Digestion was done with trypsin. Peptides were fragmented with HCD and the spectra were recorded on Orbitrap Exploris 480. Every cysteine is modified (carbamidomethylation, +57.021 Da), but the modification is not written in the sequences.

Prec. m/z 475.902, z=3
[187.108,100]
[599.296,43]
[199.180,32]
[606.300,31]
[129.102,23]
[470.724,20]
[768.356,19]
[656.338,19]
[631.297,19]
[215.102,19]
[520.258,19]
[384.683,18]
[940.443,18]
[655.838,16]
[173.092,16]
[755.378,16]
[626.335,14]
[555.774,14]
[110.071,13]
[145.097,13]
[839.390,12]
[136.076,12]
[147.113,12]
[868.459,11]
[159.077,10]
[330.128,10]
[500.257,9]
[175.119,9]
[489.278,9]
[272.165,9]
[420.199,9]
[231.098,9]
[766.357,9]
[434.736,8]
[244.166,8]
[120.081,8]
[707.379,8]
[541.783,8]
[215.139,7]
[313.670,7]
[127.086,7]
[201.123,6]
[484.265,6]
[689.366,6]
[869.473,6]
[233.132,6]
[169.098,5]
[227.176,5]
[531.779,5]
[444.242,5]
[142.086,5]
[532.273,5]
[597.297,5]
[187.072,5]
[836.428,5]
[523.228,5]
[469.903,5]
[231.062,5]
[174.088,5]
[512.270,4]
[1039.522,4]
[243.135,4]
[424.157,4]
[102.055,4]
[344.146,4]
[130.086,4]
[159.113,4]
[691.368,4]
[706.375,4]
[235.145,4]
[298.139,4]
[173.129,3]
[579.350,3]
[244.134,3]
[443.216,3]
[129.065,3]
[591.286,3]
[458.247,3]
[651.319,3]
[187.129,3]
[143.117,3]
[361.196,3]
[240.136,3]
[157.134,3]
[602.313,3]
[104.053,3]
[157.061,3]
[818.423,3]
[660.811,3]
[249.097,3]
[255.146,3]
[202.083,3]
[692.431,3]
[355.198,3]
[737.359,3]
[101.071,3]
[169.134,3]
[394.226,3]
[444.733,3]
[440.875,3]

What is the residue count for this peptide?
13 amino acid residues.

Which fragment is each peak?
104.053 -> immonium M, 110.071 -> immonium H, 145.097 -> internal-TA-CO, 173.092 -> internal-TA, 173.129 -> internal-VT-CO, 175.119 -> y(1), 187.108 -> a(2), 201.123 -> internal-VT, 215.102 -> b(2), 255.146 -> y(2)-NH3, 298.139 -> b(3)-H2O, 384.683 -> y(6)++, 420.199 -> y(7)++, 470.724 -> y(8)++, 500.257 -> y(4), 520.258 -> y(9)++, 555.774 -> y(10)++, 597.297 -> y(11)-H2O++, 606.300 -> y(11)++, 631.297 -> y(5), 655.838 -> y(12)++, 656.338 -> y(12)++ M+1, 768.356 -> y(6), 839.390 -> y(7), 940.443 -> y(8)

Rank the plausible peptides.
DVTAVTAHMNNPR
Confidence: almost certain, 99%
Probable co-eluting peptide: IIDDVLEHGKER (3+, m/z 475.26): 227.176 -> b(2), 489.278 -> y(4), 626.335 -> y(5), 755.378 -> y(6), 868.459 -> y(7)